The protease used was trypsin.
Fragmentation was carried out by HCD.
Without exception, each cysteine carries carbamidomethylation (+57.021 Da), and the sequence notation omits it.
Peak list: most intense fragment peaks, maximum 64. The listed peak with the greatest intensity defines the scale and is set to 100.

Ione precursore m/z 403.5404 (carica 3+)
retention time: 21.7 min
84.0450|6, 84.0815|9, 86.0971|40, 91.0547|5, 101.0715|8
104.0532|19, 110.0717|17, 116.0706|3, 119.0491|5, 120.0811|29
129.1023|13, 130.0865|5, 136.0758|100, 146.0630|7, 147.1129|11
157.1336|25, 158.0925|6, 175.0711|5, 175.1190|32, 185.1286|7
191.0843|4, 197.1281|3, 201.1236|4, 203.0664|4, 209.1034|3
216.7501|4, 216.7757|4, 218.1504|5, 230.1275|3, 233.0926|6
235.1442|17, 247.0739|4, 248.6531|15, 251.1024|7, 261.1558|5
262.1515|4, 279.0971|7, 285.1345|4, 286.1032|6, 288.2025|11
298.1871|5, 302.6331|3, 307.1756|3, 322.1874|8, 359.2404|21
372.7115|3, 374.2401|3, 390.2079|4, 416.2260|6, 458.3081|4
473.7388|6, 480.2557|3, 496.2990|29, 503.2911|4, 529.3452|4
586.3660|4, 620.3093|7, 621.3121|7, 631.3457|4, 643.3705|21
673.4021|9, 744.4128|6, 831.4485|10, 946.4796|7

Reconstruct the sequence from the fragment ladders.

The precursor m/z of 403.5404 at charge 3+ translates to a neutral mass of 1207.599 Da.

y ions read from the C-terminal end; the starting point is water plus a proton (19.018):
y1 175.1190: +156.1012 = R
y2 288.2025: +113.0835 = L/I
y3 359.2404: +71.0379 = A
y4 496.2990: +137.0586 = H
y5 643.3705: +147.0715 = F
y6 744.4128: +101.0423 = T
y7 831.4485: +87.0357 = S
y8 946.4796: +115.0311 = D
From the end of the y ladder to the whole peptide (MH+): 262.13 = perhaps V + Y (order unknown)

Putting the steps together: [262.13 Da]DSTFHALR. This is not a full sequence. L stands for leucine or isoleucine, which have the same mass.

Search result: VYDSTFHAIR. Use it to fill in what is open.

Gap 262.13 -> VY (262.132)
The whole peptide comes to 1207.599 Da, against 1207.599 measured.

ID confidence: 99%
Peak annotations:
175.1190	y1
288.2025	y2
359.2404	y3
496.2990	y4
248.6531	y4++
643.3705	y5
322.1874	y5++
744.4128	y6
372.7115	y6++
831.4485	y7
416.2260	y7++
946.4796	y8
473.7388	y8++
158.0925	y1-NH3
235.1442	a2
157.1336	internal-AI-CO
175.0711	internal-DS-CO
185.1286	internal-AI
203.0664	internal-DS
209.1034	internal-HA
251.1024	internal-YD-CO
279.0971	internal-YD
285.1345	internal-FH
86.0971	imm L/I
110.0717	imm H
120.0811	imm F
136.0758	imm Y